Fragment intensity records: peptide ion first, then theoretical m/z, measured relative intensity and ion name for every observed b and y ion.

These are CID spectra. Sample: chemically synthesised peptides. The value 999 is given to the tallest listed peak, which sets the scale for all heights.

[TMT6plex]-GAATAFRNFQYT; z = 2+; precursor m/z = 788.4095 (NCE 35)
(283.129; 10) (y2)
(287.192; 30) (b1)
(358.229; 50) (b2)
(429.266; 60) (b3)
(452.764; 50) (b7^2+)
(509.785; 40) (b8^2+)
(530.314; 60) (b4)
(583.319; 70) (b9^2+)
(601.351; 90) (b5)
(647.349; 380) (b10^2+)
(672.299; 10) (y5)
(728.880; 999) (b11^2+)
(748.419; 110) (b6)
(828.400; 30) (y6)
(904.520; 20) (b7)
(975.468; 40) (y7)
(1046.505; 50) (y8)
(1147.553; 70) (y9)
(1165.632; 20) (b9)
(1218.590; 60) (y10)
(1289.627; 30) (y11)
(1293.690; 30) (b10)

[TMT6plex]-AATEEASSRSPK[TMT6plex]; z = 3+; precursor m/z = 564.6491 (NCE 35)
(280.684; 10) (y3^2+)
(301.207; 50) (b1)
(358.734; 30) (y4^2+)
(372.244; 40) (b2)
(376.276; 220) (y1)
(473.328; 410) (y2)
(481.285; 999) (y7^2+)
(545.806; 500) (y8^2+)
(566.793; 20) (b9^2+)
(602.335; 200) (b4)
(610.309; 70) (b10^2+)
(658.836; 20) (b11^2+)
(660.852; 50) (y10^2+)
(696.370; 150) (y11^2+)
(716.462; 20) (y4)
(731.377; 430) (b5)
(802.414; 90) (b6)
(803.494; 40) (y5)
(889.446; 40) (b7)
(890.526; 20) (y6)
(976.478; 20) (b8)

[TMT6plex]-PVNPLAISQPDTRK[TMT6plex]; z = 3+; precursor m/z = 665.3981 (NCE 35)
(266.692; 20) (y2^2+)
(317.216; 999) (y3^2+)
(374.729; 20) (y4^2+)
(376.276; 230) (y1)
(423.256; 90) (y5^2+)
(426.291; 130) (b2)
(487.285; 50) (y6^2+)
(530.801; 60) (y7^2+)
(532.377; 170) (y2)
(540.334; 430) (b3)
(587.343; 90) (y8^2+)
(622.862; 40) (y9^2+)
(633.424; 280) (y3)
(637.387; 160) (b4)
(679.404; 20) (y10^2+)
(727.930; 470) (y11^2+)
(748.451; 30) (y4)
(750.471; 80) (b5)
(784.952; 320) (y12^2+)
(809.959; 60) (b13^2+)
(821.508; 260) (b6)
(834.486; 100) (y13^2+)
(845.504; 180) (y5)
(934.592; 130) (b7)
(973.563; 20) (y6)
(1021.624; 50) (b8)
(1060.595; 90) (y7)
(1149.683; 70) (b9)
(1173.679; 60) (y8)
(1244.716; 20) (y9)
(1246.736; 20) (b10)
(1361.763; 220) (b11)
(1454.853; 20) (y11)

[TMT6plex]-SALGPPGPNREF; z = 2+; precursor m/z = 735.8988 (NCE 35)
(317.202; 230) (b1)
(360.177; 170) (y6^2+)
(388.239; 539) (b2)
(408.704; 10) (y7^2+)
(451.230; 40) (y3)
(457.230; 20) (y8^2+)
(501.323; 639) (b3)
(558.345; 899) (b4)
(565.273; 10) (y4)
(577.801; 30) (y11^2+)
(588.838; 390) (b10^2+)
(653.359; 669) (b11^2+)
(655.398; 160) (b5)
(662.326; 999) (y5)
(719.347; 140) (y6)
(752.450; 20) (b6)
(809.472; 340) (b7)
(816.400; 210) (y7)
(906.525; 10) (b8)
(913.453; 799) (y8)
(970.474; 929) (y9)
(1020.568; 90) (b9)
(1083.558; 340) (y10)
(1154.595; 260) (y11)

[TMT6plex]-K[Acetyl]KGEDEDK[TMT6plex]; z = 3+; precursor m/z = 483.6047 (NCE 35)
(188.642; 30) (y1^2+)
(246.155; 40) (y2^2+)
(264.689; 130) (b2^2+)
(293.200; 140) (b3^2+)
(357.721; 579) (b4^2+)
(368.190; 80) (y4^2+)
(376.276; 769) (y1)
(400.276; 260) (b1)
(415.234; 999) (b5^2+)
(432.711; 40) (y5^2+)
(461.222; 260) (y6^2+)
(491.303; 589) (y2)
(525.269; 30) (y7^2+)
(528.371; 519) (b2)
(537.269; 370) (b7^2+)
(585.392; 40) (b3)
(620.345; 589) (y3)
(714.435; 110) (b4)
(735.372; 420) (y4)
(829.462; 30) (b5)
(864.415; 20) (y5)
(921.436; 40) (y6)

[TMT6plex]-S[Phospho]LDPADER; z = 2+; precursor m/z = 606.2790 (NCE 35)
(175.119; 40) (y1)
(304.162; 609) (y2)
(397.169; 40) (b1)
(408.198; 20) (y7^2+)
(419.188; 30) (y3)
(490.226; 30) (y4)
(510.253; 40) (b2)
(587.278; 999) (y5)
(625.280; 480) (b3)
(702.305; 40) (y6)
(722.332; 30) (b4)
(793.369; 30) (b5)
(815.389; 559) (y7)
(908.396; 420) (b6)
(1037.439; 60) (b7)

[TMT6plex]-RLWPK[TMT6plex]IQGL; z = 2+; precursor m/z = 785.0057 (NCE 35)
(386.271; 180) (b1)
(499.355; 83) (b2)
(535.832; 14) (y7^2+)
(570.376; 402) (b5^2+)
(626.918; 458) (b6^2+)
(685.435; 389) (b3)
(690.948; 999) (b7^2+)
(719.458; 389) (b8^2+)
(884.577; 680) (y6)
(1070.656; 222) (y7)
(1139.745; 28) (b5)
(1183.740; 236) (y8)
(1252.829; 55) (b6)